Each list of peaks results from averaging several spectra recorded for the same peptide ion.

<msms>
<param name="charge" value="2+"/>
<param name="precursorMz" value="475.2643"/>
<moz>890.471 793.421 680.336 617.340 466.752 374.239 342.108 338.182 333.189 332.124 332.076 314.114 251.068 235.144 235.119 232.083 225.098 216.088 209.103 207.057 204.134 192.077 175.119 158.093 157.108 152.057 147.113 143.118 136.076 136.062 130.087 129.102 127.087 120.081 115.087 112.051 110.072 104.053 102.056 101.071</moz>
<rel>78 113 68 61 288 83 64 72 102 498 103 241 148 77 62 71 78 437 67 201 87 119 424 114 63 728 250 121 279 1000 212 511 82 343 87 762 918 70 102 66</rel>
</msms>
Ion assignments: imm. E at 102.056; imm. F at 120.081; y1-H2O at 157.108; y1-NH3 at 158.093; y1 at 175.119; y3 at 333.189; parent-NH3 2+ at 466.752; b5 at 617.340; y6 at 680.336; y7 at 793.421
Candidates, best first:
1. RIAFESAR - firm
Elemental formula: C41H68N14O12 | Share of listed intensity explained: 18% | Taxon: Escherichia coli | Residues whose order the peaks leave open: A3-E5, S6-A7

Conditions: In terms of species, the sample is from Escherichia coli. The spectra were recorded with HCD fragmentation.